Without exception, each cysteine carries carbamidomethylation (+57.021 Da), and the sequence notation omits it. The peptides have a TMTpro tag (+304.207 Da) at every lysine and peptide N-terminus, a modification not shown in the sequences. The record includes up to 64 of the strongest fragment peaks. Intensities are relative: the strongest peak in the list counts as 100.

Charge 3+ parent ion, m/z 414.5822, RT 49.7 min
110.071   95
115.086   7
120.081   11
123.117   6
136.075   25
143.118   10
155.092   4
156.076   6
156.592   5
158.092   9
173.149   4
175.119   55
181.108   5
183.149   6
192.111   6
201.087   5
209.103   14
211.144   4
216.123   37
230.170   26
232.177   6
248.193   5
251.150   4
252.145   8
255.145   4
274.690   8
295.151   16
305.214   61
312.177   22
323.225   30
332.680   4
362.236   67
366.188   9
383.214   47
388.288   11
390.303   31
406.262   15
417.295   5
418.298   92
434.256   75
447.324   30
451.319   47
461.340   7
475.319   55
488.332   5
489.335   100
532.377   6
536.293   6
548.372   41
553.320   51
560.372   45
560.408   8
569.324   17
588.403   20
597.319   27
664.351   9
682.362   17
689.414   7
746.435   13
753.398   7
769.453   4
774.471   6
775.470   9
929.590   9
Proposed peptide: LAAEGLAHR
Confidence: confident, 99%
Modifications: only the fixed ones
Formula: C48[13C]7H93N15[15N]2O15
Calculated monoisotopic mass: 1240.7213 Da
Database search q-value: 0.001
Organism: Mus musculus
Observed mass: 1240.725 Da
Ion assignments: 110.071 imm H, 156.592 y2++, 158.092 y1-NH3+, 175.119 y1+, 181.108 int. AH-CO, 192.111 y3++, 201.087 int. AE, 209.103 int. AH, 295.151 y2-NH3+, 305.214 tag ion, 312.177 y2+, 332.680 y6-H2O++, 366.188 y3-NH3+, 383.214 y3+, 390.303 a1+, 418.298 b1+, 461.340 a2+, 489.335 b2+, 532.377 a3+, 536.293 y5-NH3+, 553.320 y5+, 560.372 b3+, 664.351 y6-H2O+, 682.362 y6+, 689.414 b4+, 746.435 b5+, 753.398 y7+

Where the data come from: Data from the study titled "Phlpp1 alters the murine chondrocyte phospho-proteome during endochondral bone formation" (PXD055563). Sampled organism(s): Mus musculus. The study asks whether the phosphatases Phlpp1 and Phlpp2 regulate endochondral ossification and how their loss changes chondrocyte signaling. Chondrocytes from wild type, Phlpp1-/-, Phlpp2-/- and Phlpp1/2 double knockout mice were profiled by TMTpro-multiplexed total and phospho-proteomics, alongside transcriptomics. The sample: material: chondrocytes; extract: total protein (unenriched); fraction: 03. For digestion, trypsin was used. Mass spectrometer: Orbitrap Fusion Lumos.